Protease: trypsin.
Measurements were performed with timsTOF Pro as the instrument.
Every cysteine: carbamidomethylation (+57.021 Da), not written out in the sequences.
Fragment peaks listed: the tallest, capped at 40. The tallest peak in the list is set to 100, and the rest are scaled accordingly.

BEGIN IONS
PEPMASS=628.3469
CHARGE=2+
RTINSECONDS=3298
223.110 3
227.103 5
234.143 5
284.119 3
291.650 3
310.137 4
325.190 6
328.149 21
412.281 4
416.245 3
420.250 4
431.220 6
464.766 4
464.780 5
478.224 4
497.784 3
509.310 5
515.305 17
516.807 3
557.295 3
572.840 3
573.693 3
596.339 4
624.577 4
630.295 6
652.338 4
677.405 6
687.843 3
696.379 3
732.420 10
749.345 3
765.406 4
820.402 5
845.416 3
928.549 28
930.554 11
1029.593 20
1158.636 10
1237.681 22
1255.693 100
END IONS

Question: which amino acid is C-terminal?
Lysine (K)

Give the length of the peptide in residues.
It has 12 residues.

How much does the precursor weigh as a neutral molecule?
1254.679 Da. Working: subtract the proton mass 1.00728 from the m/z, then multiply by 2.

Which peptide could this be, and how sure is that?
- PETPVQIASVSK (prob. 99%)

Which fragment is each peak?
1255.693 [prec]; 928.549 [y9]; 328.149 [b3]; 1029.593 [y10]; 515.305 [y10++]; 1158.636 [y11]; 732.420 [y7]; 325.190 [PVQ internal]; 234.143 [y2]; 464.780 [y9++]; 509.310 [PVQIA internal]; 227.103 [b2]; 652.338 [b6]; 310.137 [b3-H2O]; 420.250 [y4]; 596.339 [PVQIAS internal]; 765.406 [b7]; 416.245 [y8++]

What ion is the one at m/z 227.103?
Assignment for m/z 227.103: b2, i.e. the first 2 residues (PE), charge 1+.

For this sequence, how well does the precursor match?
-2.2 ppm, based on a calculated m/z of 628.3483.